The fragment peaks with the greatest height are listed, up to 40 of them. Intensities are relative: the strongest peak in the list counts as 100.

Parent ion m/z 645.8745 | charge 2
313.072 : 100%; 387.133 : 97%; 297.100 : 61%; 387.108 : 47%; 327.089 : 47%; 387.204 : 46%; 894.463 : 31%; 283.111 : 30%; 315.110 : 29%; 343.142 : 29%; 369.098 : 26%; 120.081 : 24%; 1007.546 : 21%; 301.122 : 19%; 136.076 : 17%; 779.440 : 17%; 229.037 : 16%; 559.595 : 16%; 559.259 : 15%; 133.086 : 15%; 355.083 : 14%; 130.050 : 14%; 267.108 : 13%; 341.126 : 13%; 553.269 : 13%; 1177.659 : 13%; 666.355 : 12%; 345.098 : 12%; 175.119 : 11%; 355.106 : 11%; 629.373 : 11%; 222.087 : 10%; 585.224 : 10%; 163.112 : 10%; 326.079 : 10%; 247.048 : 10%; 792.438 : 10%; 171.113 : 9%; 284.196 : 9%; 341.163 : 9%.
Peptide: IGIIDILQSYR
Estimated probability: 99%
Other candidates: none
Modifications: none
Formula: C59H99N15O17
Precursor mass error: +0.1 ppm
Cleavages seen: 8 of 10
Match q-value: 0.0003
Neutral mass: 1289.734 Da
Assigned peaks:
313.072 : 100% [unassigned]; 387.133 : 97% [unassigned]; 297.100 : 61% [unassigned]; 387.108 : 47% [unassigned]; 327.089 : 47% [unassigned]; 387.204 : 46% [unassigned]; 894.463 : 31% [y7]; 283.111 : 30% [unassigned]; 315.110 : 29% [unassigned]; 343.142 : 29% [unassigned]; 369.098 : 26% [unassigned]; 120.081 : 24% [unassigned]; 1007.546 : 21% [y8]; 301.122 : 19% [unassigned]; 136.076 : 17% [Y immonium]; 779.440 : 17% [y6]; 229.037 : 16% [unassigned]; 559.595 : 16% [unassigned]; 559.259 : 15% [unassigned]; 133.086 : 15% [unassigned]; 355.083 : 14% [unassigned]; 130.050 : 14% [unassigned]; 267.108 : 13% [unassigned]; 341.126 : 13% [unassigned]; 553.269 : 13% [y4]; 1177.659 : 13% [y10]; 666.355 : 12% [y5]; 345.098 : 12% [unassigned]; 175.119 : 11% [y1]; 355.106 : 11% [unassigned]; 629.373 : 11% [unassigned]; 222.087 : 10% [unassigned]; 585.224 : 10% [unassigned]; 163.112 : 10% [unassigned]; 326.079 : 10% [unassigned]; 247.048 : 10% [unassigned]; 792.438 : 10% [unassigned]; 171.113 : 9% [b2]; 284.196 : 9% [b3]; 341.163 : 9% [unassigned].

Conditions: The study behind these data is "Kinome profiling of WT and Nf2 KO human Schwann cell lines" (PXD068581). Source organism: Homo sapiens. Recorded for this sample: strain: hTERT ipn02.3 2lambda Schwann cell line; material: cultured Schwann cells; genotype: NF2 knockout; clone: NF2 knockout clone 3; medium: DMEM with 10% fetal bovine serum; extract: multiplexed kinase inhibitor bead (MIB) enrichment. Peptides were generated by digestion with trypsin. The peptide ions were fragmented by HCD; the mass spectrometer was Q Exactive HF.